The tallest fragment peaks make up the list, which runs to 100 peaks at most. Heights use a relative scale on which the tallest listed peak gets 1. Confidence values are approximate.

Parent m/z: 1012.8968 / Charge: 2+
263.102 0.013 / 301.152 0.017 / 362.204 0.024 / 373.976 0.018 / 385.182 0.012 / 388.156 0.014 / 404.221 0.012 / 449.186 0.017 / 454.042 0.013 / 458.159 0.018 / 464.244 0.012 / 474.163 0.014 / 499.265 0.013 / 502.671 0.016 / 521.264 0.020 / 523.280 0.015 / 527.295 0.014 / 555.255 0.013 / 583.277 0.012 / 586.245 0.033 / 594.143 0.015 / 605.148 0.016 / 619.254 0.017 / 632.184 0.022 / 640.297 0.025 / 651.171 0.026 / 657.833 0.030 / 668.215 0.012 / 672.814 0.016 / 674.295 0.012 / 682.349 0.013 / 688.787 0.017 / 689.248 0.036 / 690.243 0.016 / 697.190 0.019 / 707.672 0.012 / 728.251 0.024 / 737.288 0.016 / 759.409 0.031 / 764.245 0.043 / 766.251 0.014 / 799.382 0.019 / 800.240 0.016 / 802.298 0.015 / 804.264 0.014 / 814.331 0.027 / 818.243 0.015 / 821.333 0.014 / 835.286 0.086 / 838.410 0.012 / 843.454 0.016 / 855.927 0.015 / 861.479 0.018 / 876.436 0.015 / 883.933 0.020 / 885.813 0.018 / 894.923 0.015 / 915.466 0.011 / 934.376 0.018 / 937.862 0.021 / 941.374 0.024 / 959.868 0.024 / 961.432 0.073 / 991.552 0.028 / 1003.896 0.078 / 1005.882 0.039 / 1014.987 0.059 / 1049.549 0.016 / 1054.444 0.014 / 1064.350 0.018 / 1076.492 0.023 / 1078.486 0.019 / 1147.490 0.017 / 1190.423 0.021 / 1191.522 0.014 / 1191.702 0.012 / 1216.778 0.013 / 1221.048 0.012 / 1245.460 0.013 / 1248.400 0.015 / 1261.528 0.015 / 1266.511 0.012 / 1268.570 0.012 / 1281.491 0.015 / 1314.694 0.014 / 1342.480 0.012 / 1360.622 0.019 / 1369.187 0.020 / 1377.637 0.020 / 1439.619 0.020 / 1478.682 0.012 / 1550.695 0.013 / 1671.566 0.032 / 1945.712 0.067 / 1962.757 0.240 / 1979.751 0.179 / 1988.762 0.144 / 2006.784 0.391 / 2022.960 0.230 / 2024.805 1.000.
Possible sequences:
- GSM[+15.9949]YDGLADNYNYGTTSR and an aluminium ion in place of three protons (+23.958 Da), position not fixed by the fragments (prob. 40%)
- anything else (prob. 60%)
Neutral mass: 2023.779 Da
Fragment annotation: 464.244 is y_4+, 521.264 is y_5+, 961.432 is y_8+, 1261.528 is y_11+, 594.143 is b_5+, 764.245 is b_7+, 835.286 is b_8+, 1064.350 is b_10+, 1003.896 is prec-H2O++

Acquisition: Material from Homo sapiens was analysed. Recorded for this sample: material: esophageal biopsy. The sample was digested using trypsin. Instrument used: timsTOF Pro 2.